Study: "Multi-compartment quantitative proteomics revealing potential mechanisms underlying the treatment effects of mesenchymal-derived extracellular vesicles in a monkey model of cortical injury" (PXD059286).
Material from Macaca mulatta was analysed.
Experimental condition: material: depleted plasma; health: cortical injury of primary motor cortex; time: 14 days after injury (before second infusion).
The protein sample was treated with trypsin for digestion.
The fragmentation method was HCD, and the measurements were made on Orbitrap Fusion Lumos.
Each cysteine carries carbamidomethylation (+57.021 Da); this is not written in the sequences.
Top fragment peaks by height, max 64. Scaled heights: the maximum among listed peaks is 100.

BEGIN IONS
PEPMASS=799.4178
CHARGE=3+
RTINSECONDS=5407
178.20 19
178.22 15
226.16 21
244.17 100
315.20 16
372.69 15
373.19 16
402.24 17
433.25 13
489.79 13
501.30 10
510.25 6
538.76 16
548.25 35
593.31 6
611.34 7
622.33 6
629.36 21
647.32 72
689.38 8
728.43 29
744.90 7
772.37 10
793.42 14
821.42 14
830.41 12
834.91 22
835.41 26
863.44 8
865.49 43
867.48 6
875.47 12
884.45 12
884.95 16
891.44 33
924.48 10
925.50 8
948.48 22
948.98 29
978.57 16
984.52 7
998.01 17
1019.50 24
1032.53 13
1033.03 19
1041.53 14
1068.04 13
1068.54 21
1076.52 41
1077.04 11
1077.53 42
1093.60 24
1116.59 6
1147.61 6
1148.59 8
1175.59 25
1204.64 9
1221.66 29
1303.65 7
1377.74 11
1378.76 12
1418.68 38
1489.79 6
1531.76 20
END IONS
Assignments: 244.17 (y2), 315.20 (y3), 402.24 (y4), 501.30 (y5), 629.36 (y6), 728.43 (y7), 865.49 (y8), 433.25 (y8^2+), 978.57 (y9), 489.79 (y9^2+), 1093.60 (y10), 1221.66 (y11), 611.34 (y11^2+), 1377.74 (y13), 689.38 (y13^2+), 875.47 (y16^2+), 548.25 (b4), 647.32 (b5), 372.69 (b6^2+), 891.44 (b7), 1019.50 (b8), 510.25 (b8^2+), 1076.52 (b9), 538.76 (b9^2+), 1175.59 (b10), 1303.65 (b11), 1418.68 (b12), 1531.76 (b13), 834.91 (b14^2+), 884.45 (b15^2+), 948.48 (b16^2+), 998.01 (b17^2+), 1041.53 (b18^2+), 1077.04 (b19^2+), 226.16 (y2-H2O), 1204.64 (y11-NH3), 744.90 (y14-NH3^2+), 1116.59 (y20-NH3^2+), 1032.53 (b18-H2O^2+), 1033.03 (b18-NH3^2+), 1068.04 (b19-H2O^2+), 1068.54 (b19-NH3^2+), 863.44 (a7), 793.42 (prec-H2O^3+), 373.19 (int PFQ), 835.41 (b14^2+ iso1), 884.95 (b15^2+ iso1), 948.98 (b16^2+ iso1), 1077.53 (b9 iso1), 1378.76 (y13 iso1)
Rank 1: FREDVPFQGVQDLHVQVSAPK 99%
PTMs: none; Elemental formula: C108H166N30O32; Calculated monoisotopic mass: 2395.2284 Da; Bonds covered: 16 of 20; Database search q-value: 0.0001; Source protein: Complement C3 (LOC714514, A0A5F7ZKP5); Order not fixed by the main ion series: F1-D4, P20-K21